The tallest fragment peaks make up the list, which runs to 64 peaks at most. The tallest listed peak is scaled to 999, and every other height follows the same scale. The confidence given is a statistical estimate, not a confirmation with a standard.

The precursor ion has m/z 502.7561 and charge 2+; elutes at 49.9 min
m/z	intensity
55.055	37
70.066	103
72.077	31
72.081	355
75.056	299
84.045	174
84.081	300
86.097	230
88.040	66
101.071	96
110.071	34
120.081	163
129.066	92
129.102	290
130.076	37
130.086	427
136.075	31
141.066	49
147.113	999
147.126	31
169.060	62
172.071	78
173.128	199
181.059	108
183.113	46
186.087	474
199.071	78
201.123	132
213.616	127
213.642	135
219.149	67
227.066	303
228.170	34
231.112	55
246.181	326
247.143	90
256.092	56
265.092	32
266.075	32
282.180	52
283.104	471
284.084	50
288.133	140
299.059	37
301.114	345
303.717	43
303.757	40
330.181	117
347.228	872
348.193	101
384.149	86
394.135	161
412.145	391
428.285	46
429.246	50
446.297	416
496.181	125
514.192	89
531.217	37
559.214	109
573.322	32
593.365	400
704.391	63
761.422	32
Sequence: (pyro)-QDGQFVTVK (very high, 99%)
Share of listed intensity explained: 75%
Bonds covered: 7 of 8
Protein: Large ribosomal subunit protein uL6 (rplF, A0ABN9YWA8)
Location: 19-27
Protein's organism: Fructobacillus tropaeoli
Order taken from the database: Q1-D2
What each peak is:
  72.081 immonium V
  84.045 a1
  84.081 immonium K-NH3
  88.040 immonium D
  101.071 immonium Q
  120.081 immonium F
  129.102 y1-H2O
  130.086 y1-NH3
  147.113 y1
  173.128 internal VT-CO
  183.113 internal VT-H2O
  186.087 internal GQ
  199.071 a2
  201.123 internal VT
  219.149 internal FV-CO
  227.066 b2
  228.170 y2-H2O
  246.181 y2
  247.143 internal FV
  256.092 a3
  266.075 b3-H2O
  284.084 b3
  301.114 internal DGQ
  330.181 internal FVT-H2O
  347.228 y3
  348.193 internal FVT
  384.149 a4
  394.135 b4-H2O
  412.145 b4
  428.285 y4-H2O
  446.297 y4
  531.217 a5
  559.214 b5
  593.365 y5
  704.391 y6-NH3
  761.422 y7-NH3

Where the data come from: Source species: Fructobacillus tropaeoli. Protease used: trypsin. Precursors were fragmented using HCD; instrument: Q Exactive HF.